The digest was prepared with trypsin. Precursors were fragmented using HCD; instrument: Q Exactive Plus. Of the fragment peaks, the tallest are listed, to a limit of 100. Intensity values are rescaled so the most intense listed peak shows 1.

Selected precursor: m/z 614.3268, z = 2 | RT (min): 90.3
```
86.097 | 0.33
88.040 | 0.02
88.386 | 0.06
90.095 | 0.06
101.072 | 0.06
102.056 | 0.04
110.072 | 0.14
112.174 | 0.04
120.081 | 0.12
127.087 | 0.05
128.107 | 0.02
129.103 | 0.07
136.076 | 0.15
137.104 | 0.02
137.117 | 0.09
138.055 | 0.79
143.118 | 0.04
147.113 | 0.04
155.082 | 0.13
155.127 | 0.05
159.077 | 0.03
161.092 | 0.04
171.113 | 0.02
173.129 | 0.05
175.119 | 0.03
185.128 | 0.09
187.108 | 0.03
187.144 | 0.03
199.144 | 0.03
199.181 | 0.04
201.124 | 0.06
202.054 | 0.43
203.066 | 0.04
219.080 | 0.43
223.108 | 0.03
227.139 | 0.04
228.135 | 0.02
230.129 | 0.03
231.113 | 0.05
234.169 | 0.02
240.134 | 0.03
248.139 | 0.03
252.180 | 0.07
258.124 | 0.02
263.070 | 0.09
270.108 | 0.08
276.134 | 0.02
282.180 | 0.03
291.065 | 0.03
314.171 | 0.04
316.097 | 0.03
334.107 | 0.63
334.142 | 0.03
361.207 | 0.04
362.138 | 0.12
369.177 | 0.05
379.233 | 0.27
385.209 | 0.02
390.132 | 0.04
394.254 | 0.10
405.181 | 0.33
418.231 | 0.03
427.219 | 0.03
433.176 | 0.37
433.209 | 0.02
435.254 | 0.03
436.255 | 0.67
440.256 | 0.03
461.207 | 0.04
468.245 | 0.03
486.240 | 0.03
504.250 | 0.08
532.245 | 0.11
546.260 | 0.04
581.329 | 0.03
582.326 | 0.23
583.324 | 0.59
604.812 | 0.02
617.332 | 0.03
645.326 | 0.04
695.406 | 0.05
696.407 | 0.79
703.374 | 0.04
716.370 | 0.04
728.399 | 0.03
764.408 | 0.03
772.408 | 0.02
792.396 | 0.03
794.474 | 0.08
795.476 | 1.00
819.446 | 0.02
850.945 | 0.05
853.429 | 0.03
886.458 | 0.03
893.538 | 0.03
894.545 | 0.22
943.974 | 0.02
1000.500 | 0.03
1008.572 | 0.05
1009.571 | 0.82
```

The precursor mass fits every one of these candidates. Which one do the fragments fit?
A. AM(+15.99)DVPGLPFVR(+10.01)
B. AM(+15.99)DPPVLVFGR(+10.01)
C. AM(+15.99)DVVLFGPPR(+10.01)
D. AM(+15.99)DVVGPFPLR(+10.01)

C - AM(+15.99)DVVLFGPPR(+10.01). b and y ions matched to peaks: 7 for A, 5 for B, 15 for C and 9 for D.

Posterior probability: 0.99
Fragment ions: y1 185.128, y2 282.180, y3 379.233, y4 436.255, y5 583.324, y6 696.407, y7 795.476, y8 894.545, y9 1009.571, b2 219.080, b3 334.107, b4 433.176, b5 532.245, b6 645.326, b7 792.396, b2-CH4SO 155.082, b3-CH4SO 270.108, b3-H2O 316.097, b4-CH4SO 369.177, b5-CH4SO 468.245, b6-CH4SO 581.329, b7-CH4SO 728.399, a4 405.181, a5 504.250, a6 617.332, precursor-CH4SO²⁺ 582.326, int(VV) 199.144, int(M(+15.99)D) 263.070, int(DVV) 314.171, int(M(+15.99)DV) 362.138, int(M(+15.99)DVV) 461.207, imm. L/I 86.097, imm. D 88.040, imm. F 120.081